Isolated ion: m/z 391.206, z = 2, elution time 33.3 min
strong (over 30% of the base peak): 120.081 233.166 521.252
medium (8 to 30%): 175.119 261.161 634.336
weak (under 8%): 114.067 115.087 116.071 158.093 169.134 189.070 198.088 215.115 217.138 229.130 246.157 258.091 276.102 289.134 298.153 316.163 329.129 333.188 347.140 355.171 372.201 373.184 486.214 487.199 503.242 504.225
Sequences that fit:
1. FLMGSAR [0.99]
Molecular formula: C34H56N10O9S
Backbone bonds with an ion: 5 of 6
Taxon: Homo sapiens
Precursor neutral mass: 780.397 Da
Order not shown by the fragments: M3-G4
Fragment assignments: y(5) 521.252, F immonium 120.081, a(2) 233.166, y(1) 175.119, y(6) 634.336, b(2) 261.161, y(5)-NH3 504.225, y(1)-NH3 158.093, y(4)-NH3 373.184, y(2)-NH3 229.130, y(5)-H2O 503.242, internal-MGS 276.102, y(4)-H2O 372.201, internal-MGS-H2O 258.091, y(3) 333.188, y(2) 246.157, y(3)-NH3 316.163, internal-MG 189.070, internal-MGSA 347.140

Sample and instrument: organism=Homo sapiens. Peptides were generated by digestion with trypsin. Precursors were fragmented using HCD.